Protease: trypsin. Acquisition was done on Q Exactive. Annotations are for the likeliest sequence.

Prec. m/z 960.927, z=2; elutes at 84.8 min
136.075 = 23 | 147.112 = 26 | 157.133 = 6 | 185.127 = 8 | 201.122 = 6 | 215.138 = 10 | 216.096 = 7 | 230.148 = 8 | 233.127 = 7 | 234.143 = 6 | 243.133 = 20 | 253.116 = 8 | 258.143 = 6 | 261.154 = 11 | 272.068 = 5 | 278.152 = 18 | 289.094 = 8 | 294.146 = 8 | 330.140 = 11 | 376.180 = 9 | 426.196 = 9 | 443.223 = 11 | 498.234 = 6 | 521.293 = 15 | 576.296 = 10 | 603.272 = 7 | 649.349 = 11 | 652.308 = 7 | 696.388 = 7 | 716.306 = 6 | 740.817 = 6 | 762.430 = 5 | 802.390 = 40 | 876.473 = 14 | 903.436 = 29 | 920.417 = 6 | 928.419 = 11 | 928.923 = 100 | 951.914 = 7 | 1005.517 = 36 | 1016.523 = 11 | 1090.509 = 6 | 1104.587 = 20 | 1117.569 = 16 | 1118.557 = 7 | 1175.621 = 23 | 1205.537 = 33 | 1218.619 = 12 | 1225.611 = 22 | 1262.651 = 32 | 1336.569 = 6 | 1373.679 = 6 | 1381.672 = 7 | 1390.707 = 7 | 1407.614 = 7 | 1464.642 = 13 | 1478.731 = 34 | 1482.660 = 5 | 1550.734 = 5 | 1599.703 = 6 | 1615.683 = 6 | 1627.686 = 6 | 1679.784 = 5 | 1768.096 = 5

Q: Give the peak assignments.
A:
m/z 147.112: y1+
m/z 294.146: y2+
m/z 716.306: y6+
m/z 185.127: b2+
m/z 1090.509: b9+
m/z 1205.537: b10+
m/z 603.272: b10++
m/z 1336.569: b11+
m/z 1407.614: b12+
m/z 1464.642: b13+
m/z 1627.686: b14+
m/z 230.148: y2-CH4SO+
m/z 652.308: y6-CH4SO+
m/z 157.133: a2+
m/z 1599.703: a14+
m/z 928.923: p-CH4SO++
m/z 951.914: p-H2O++
m/z 136.075: imm. Y

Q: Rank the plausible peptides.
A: LAEQAERYEDMAGYM(+15.99)K
Estimated probability: 95%